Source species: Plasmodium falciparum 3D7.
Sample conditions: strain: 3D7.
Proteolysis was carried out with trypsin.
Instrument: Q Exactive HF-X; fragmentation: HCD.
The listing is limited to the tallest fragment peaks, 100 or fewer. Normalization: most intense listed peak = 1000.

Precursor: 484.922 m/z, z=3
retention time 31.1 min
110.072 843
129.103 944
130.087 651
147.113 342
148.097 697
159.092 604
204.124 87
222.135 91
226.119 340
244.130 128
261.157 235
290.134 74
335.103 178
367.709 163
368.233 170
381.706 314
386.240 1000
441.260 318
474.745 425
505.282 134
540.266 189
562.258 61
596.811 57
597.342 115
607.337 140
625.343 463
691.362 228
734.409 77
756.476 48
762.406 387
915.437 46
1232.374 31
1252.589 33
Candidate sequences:
- RVNAPSHWMLNK, probability 0.99
Modifications: none; Formula: C64H101N21O16S; Monoisotopic mass: 1451.7456 Da; Share of listed intensity explained: 67%; Backbone bonds with an ion: 7 of 11; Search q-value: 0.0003; Taxon: Plasmodium falciparum; Measured neutral mass: 1451.744 Da
Explained peaks: y1-H2O at 129.103, imm(H) at 110.072, y1-NH3 at 130.087, imm(W) at 159.092, b6 at 625.343, b8++ at 474.745, b7 at 762.406, y1 at 147.113, b4 at 441.260, b7++ at 381.706, y2 at 261.157, y5 at 691.362, b9++ at 540.266, b6-H2O at 607.337, y4 at 505.282, y2-NH3 at 244.130, a7 at 734.409, b10++ at 596.811